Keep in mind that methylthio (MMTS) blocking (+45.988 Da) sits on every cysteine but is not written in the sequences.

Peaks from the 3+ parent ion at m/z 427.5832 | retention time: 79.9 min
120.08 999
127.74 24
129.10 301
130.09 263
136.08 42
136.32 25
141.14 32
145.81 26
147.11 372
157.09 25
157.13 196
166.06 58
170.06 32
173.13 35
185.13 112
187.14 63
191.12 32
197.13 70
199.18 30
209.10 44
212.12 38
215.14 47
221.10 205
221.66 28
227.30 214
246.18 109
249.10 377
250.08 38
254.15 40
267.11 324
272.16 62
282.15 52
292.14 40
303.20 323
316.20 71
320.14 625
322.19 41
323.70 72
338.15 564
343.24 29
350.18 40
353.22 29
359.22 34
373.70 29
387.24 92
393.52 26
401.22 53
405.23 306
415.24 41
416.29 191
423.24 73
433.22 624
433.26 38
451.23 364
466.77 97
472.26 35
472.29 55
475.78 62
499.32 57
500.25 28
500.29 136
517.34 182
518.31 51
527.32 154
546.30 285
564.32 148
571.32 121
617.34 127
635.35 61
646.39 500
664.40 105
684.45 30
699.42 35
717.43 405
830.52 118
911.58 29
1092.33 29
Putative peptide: EHALLAFT[-18.0106]LGVK
Estimated confidence: 0.45
Neutral mass: 1279.728 Da
Assignments:
| m/z | ion |
|---|---|
| 120.08 | imm(F) |
| 129.10 | y1-H2O |
| 130.09 | y1-NH3 |
| 147.11 | y1 |
| 157.13 | internal AL-CO |
| 185.13 | internal AL |
| 197.13 | internal T[-18.0106]L |
| 209.10 | internal HA |
| 246.18 | y2 |
| 249.10 | b2-H2O |
| 254.15 | internal T[-18.0106]LG |
| 267.11 | b2 |
| 303.20 | y3 |
| 320.14 | b3-H2O |
| 322.19 | internal HAL |
| 323.70 | y6 2+ |
| 338.15 | b3 |
| 353.22 | internal T[-18.0106]LGV |
| 359.22 | y7 2+ |
| 401.22 | internal FT[-18.0106]LG |
| 415.24 | internal LAFT[-18.0106] |
| 416.29 | y4 |
| 423.24 | a4 |
| 433.22 | b4-H2O |
| 451.23 | b4 |
| 499.32 | y5 |
| 546.30 | b5-H2O |
| 564.32 | b5 |
| 617.34 | b6-H2O |
| 635.35 | b6 |
| 646.39 | y6 |
| 699.42 | y7-H2O |
| 717.43 | y7 |
| 830.52 | y8 |

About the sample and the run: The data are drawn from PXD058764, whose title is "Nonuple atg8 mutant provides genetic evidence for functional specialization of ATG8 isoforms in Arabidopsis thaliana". The sample analysed here came from Arabidopsis thaliana. Conditions of this sample: strain: Col-0; material: seedlings, 7-day-old; extract: streptavidin pull-down of biotinylated proteins, on-bead trypsin digest. Enzyme: trypsin. The fragmentation method was HCD, and the measurements were made on Orbitrap Exploris 480.